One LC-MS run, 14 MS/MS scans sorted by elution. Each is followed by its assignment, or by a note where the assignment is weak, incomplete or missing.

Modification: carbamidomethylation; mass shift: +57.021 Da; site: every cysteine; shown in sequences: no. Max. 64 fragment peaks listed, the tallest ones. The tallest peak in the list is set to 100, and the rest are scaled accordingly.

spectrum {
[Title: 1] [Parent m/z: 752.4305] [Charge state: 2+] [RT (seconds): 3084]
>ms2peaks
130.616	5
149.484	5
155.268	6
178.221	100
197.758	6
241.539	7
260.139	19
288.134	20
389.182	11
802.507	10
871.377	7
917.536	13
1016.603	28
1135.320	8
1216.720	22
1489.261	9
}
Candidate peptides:
1. TWTVVDAKTLK[GG]K	55%
2. TWTVVDAK[GG]TLKK	30%
Precursor neutral mass: 1502.846 Da
Peak assignments (best match): 260.139: a2; 288.134: b2; 389.182: b3; 802.507: y6; 917.536: y7; 1016.603: y8; 1216.720: y10

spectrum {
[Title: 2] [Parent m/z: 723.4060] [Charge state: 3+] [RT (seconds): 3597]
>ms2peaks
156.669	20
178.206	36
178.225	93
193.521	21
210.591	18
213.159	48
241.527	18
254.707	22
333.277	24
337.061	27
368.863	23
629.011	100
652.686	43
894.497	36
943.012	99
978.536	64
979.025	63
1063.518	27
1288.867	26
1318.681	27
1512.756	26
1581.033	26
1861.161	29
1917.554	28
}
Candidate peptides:
1. IVAPGK[GG]GILAADESTGSIAKR	85%
Share of listed intensity explained: 47%
Precursor neutral mass: 2167.196 Da
Order not fixed by the main ion series: I1-V2, G5-I8, L9-A11, D12-R21
Peak assignments: 213.159: b2; 629.011: y18^3; 652.686: y19^3; 894.497: y17^2; 943.012: y18^2; 978.536: y19^2; 1063.518: y10; 1318.681: y13

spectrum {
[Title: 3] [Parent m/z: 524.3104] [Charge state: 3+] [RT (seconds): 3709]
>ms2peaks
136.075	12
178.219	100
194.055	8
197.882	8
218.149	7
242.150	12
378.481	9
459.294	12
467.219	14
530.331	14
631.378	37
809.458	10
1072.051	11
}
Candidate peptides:
1. LQK[GG]LETLTALQAK	90%
Share of listed intensity explained: 36%
Precursor neutral mass: 1569.909 Da
Order not fixed by the main ion series: L1-Q2, K3-L7, L10-Q11, A12-K13
Peak assignments: 218.149: y2; 242.150: b2; 459.294: y4; 530.331: y5; 631.378: y6; 809.458: b6-H2O

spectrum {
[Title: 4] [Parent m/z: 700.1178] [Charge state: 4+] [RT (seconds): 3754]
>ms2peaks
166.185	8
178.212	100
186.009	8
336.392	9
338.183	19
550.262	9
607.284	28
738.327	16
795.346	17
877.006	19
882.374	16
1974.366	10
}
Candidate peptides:
1. SVHKVEPITK[GG]HIGLVYSGMGPDYR	50%
2. SVHK[GG]VEPITKHIGLVYSGMGPDYR	40%
Precursor neutral mass: 2796.442 Da
Peak assignments (best match): 338.183: y2; 550.262: y4; 607.284: y5; 738.327: y6; 795.346: y7; 877.006: b15^2; 882.374: y8

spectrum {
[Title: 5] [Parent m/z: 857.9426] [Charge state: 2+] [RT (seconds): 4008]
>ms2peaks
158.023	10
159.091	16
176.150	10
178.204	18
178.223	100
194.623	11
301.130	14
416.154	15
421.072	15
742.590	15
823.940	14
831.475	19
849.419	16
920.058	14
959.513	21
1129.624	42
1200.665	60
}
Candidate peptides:
1. WNDVAGLEGAK[GG]EALK	80%
2. WNDVAGLEGAKEALK[GG]	10%
Precursor neutral mass: 1713.871 Da
Peak assignments (best match): 159.091: imm. W; 301.130: b2; 416.154: b3; 849.419: precursor-NH3^2; 959.513: y8; 1129.624: y10; 1200.665: y11

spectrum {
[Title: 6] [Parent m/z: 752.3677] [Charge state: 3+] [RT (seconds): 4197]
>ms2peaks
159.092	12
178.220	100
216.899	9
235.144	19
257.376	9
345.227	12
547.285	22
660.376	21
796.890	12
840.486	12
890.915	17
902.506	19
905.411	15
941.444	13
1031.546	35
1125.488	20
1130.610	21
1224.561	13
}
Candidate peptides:
1. WLHNEDQMAVEK[GG]LSDGIR	90%
Share of listed intensity explained: 50%
Precursor neutral mass: 2254.081 Da
Order not fixed by the main ion series: W1-A9, S14-D15, G16-R18
Peak assignments: 159.092: imm. W; 345.227: y3; 547.285: y5; 660.376: y6; 902.506: y7; 905.411: b7-H2O; 1031.546: y8; 1125.488: b9; 1130.610: y9; 1224.561: b10

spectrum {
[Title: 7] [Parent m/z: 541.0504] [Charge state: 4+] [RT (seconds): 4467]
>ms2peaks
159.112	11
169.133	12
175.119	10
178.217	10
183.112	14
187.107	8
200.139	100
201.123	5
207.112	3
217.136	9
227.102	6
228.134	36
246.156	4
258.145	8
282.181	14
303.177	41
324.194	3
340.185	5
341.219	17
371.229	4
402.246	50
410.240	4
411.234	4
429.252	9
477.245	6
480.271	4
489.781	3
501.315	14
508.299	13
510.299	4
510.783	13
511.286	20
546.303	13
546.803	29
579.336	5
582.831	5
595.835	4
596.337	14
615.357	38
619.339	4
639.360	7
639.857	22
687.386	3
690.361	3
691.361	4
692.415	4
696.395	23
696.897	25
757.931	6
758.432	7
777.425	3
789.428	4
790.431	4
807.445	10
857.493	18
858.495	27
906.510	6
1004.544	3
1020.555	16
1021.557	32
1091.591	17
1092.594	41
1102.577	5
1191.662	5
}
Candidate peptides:
1. LMPEIVATASK[GG]VDIAPHVR	90%
Share of listed intensity explained: 7%
Precursor neutral mass: 2160.172 Da
Order not fixed by the main ion series: L1-K11, P16-V18
Peak assignments: 175.119: y1; 217.136: a2; 508.299: y4; 579.336: y5; 619.339: b11-H2O^2; 692.415: y6; 807.445: y7; 906.510: y8

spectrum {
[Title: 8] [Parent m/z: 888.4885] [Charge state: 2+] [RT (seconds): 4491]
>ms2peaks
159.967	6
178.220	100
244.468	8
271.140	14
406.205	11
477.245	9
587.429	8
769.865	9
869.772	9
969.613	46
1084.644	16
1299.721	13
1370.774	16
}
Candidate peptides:
1. YK[GG]ASQDPFPAAIILK	90%
Share of listed intensity explained: 42%
Precursor neutral mass: 1774.962 Da
Order not fixed by the main ion series: Y1-K2, S4-Q5, P7-K15
Peak assignments: 406.205: b2; 477.245: b3; 969.613: y9; 1084.644: y10; 1299.721: y12; 1370.774: y13

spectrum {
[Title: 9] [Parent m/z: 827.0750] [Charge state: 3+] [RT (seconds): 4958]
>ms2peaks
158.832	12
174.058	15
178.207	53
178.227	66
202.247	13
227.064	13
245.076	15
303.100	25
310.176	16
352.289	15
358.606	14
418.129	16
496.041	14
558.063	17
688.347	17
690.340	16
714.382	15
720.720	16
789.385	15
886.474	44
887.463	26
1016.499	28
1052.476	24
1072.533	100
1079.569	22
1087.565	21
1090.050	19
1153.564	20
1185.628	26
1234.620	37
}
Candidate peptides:
1. [Acetyl]-MEDYTKIEK[GG]IGEGTYGVVYK	85%
2. [Acetyl]-MEDYTK[GG]IEKIGEGTYGVVYK	5%
Share of listed intensity explained: 42%
Precursor neutral mass: 2478.203 Da
Order not fixed by the main ion series: Y4-E8, G11-E12, G13-V18, Y19-K20
Peak assignments (best match): 174.058: b1; 245.076: int ED; 303.100: b2; 310.176: y2; 418.129: b3; 714.382: y12^2; 886.474: y8; 1052.476: b8; 1072.533: y10; 1153.564: y19^2; 1185.628: y11

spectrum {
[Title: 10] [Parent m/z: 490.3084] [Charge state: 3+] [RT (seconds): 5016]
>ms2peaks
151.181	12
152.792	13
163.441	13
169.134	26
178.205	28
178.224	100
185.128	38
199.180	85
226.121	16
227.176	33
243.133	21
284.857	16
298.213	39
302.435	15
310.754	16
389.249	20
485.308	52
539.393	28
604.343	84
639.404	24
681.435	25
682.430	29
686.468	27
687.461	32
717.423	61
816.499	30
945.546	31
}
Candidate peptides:
1. LIALLEVLSQK[GG]K	95%
Share of listed intensity explained: 48%
Precursor neutral mass: 1467.903 Da
Order not fixed by the main ion series: S9-Q10, K11-K12
Peak assignments: 185.128: int IA; 199.180: a2; 227.176: b2; 243.133: int LE; 298.213: b3; 389.249: y2; 604.343: y4; 717.423: y5; 816.499: y6; 945.546: y7

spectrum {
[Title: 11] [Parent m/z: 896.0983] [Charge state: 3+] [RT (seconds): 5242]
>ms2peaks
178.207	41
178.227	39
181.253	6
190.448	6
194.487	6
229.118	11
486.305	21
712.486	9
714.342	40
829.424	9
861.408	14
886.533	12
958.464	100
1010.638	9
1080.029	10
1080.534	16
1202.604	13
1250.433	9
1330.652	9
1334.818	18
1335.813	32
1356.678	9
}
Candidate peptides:
1. LDSPDPFK[GG]LNDPFQPFPGNDSPK	90%
Share of listed intensity explained: 48%
Precursor neutral mass: 2685.273 Da
Order not fixed by the main ion series: L1-D2, S3-D5, P6-D11, P12-Q14, P17-K23
Peak assignments: 229.118: b2; 714.342: y7; 829.424: int PFK[GG]LND; 861.408: y8; 958.464: y9; 1080.029: y18^2; 1080.534: y18^2 M+1; 1330.652: y12

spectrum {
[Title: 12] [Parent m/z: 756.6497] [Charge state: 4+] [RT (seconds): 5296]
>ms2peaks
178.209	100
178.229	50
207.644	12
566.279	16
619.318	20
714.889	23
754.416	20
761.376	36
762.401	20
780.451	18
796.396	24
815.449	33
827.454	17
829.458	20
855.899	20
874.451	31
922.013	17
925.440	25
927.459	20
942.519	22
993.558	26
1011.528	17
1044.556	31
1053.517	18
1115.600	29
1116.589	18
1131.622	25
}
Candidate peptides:
1. SVLHEVMEQQTLSIAK[GG]AGIICQLNAR	90%
Share of listed intensity explained: 33%
Precursor neutral mass: 3022.570 Da
Order not fixed by the main ion series: S1-M7, T11-I14, A15-K16, G18-I19, C21-R26
Peak assignments: 714.889: y12^2; 761.376: y6; 796.396: b7; 874.451: y7; 922.013: y16^2; 925.440: b8; 1044.556: y9; 1053.517: b9; 1115.600: y10

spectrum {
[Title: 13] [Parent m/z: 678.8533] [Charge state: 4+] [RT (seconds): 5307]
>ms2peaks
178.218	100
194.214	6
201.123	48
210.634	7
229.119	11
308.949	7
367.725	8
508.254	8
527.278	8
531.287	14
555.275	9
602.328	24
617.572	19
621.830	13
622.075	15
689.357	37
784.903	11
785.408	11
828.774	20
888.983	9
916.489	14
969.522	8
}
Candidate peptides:
1. DLPGALDEKELIEK[GG]MNLSAIQDR	35%
2. DLPGALDEK[GG]ELIEKMNLSAIQDR	20%
Precursor neutral mass: 2711.384 Da
Peak assignments (best match): 201.123: a2; 229.119: b2; 531.287: y4; 602.328: y5; 621.830: y21^4; 622.075: y21^4 M+1; 689.357: y6; 785.408: y7-NH3; 828.774: y21^3; 916.489: y8

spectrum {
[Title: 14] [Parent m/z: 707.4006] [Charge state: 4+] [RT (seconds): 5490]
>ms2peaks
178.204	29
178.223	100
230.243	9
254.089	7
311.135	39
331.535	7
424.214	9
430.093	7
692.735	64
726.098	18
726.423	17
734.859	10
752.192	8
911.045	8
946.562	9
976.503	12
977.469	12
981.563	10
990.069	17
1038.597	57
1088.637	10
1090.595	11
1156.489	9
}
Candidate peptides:
1. [Gln->pyro-Glu]-QAQIEVVPSASALIIKALK[GG]EPPRDR	55%
2. [Gln->pyro-Glu]-QAQIEVVPSASALIIK[GG]ALKEPPRDR	35%
Precursor neutral mass: 2825.573 Da
Peak assignments (best match): 311.135: b3; 424.214: b4; 692.735: y18^3; 911.045: y15^2; 946.562: y16^2; 981.563: y17-NH3^2; 990.069: y17^2; 1038.597: y18^2

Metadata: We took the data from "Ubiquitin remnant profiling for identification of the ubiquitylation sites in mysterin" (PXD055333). This sample is of Homo sapiens origin. Sample conditions: strain: HEK293T; material: cells; extract: K-ε-GG ubiquitin remnant peptide enrichment. Protease used: trypsin. The mass spectrometer used was Orbitrap Fusion Lumos, with HCD as the fragmentation method.